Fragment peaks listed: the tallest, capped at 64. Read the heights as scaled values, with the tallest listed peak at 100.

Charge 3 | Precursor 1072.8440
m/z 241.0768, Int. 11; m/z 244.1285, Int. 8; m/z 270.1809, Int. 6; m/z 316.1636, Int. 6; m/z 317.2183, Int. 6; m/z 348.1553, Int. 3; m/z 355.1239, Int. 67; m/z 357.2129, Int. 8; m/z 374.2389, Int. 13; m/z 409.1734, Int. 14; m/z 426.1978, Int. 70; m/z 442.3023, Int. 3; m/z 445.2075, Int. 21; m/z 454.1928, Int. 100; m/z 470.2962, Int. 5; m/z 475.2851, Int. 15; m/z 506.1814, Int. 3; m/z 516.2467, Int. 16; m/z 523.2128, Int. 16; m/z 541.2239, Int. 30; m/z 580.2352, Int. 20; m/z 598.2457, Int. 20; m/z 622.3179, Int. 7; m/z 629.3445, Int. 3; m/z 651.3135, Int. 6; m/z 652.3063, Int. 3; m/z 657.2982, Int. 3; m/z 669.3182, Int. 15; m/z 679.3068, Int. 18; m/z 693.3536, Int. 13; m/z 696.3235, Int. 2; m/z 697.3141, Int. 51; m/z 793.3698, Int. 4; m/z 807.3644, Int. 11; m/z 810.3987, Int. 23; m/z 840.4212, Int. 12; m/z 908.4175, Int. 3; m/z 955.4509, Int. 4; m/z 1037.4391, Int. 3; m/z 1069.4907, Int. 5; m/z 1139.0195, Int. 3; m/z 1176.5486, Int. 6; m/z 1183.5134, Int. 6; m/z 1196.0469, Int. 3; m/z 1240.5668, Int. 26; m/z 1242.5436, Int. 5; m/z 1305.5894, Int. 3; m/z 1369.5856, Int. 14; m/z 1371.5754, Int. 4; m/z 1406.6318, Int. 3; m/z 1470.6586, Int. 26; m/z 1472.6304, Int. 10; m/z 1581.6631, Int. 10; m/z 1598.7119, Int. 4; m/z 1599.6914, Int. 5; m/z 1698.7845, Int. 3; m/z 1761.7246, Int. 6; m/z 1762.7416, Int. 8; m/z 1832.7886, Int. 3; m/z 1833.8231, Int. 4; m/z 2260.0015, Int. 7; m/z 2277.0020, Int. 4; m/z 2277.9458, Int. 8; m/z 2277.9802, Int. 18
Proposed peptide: QENVSGVLLPAFEAYQTEGNNDFAM[Oxidation]TGLGK
Chance of being right: 0.90
Alternatives: -
Chemical formula: C140H214N36O49S | Monoisotopic mass: 3215.5081 Da | Precursor error: +0.6 ppm | Bonds covered: 14 of 29 | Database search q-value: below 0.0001 | Protein: Vacuolar ATP synthase subunit D (SMACR_03798, A0A8S9A0P1) | Location: 73-102 | Taxon: Sordaria macrospora | Precursor neutral mass: 3215.510 Da | Residues whose order the peaks leave open: Q1-L9, P10-E13, A14-Y15, G19-N20, L28-K30
Annotation: 317.22 (y3); 374.24 (y4); 475.29 (y5); 622.32 (y6); 693.35 (y7); 840.42 (y8); 955.45 (y9); 1069.49 (y10); 1240.57 (y12); 1369.59 (y13); 1470.66 (y14); 1598.71 (y15); 1832.79 (y17); 2277.00 (y21); 1139.02 (y21^2); 357.21 (y4-NH3); 1581.66 (y15-NH3); 2260.00 (y21-NH3); 355.12 (b3-NH3); 454.19 (b4-NH3); 541.22 (b5-NH3); 598.25 (b6-NH3); 696.32 (b7-H2O); 697.31 (b7-NH3); 810.40 (b8-NH3); 244.13 (int(VSG)); 270.18 (int(GVL)); 316.16 (int(PAF)); 348.16 (int(AFE)); 445.21 (int(PAFE)); 516.25 (int(PAFEA)); 679.31 (int(PAFEAY))

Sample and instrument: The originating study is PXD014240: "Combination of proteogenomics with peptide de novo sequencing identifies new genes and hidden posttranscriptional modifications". Organism of origin: Sordaria macrospora. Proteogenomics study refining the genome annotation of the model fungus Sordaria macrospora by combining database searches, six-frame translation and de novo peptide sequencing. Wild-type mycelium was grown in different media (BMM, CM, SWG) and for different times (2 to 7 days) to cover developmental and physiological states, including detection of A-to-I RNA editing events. Sample details: strain: R19027 (wild type); genotype: wild type; genome: PRJNA391581; material: mycelium; time: 7 days; medium: BMM liquid medium; method: trypsin digestion, pH 8. Protein cleavage by trypsin.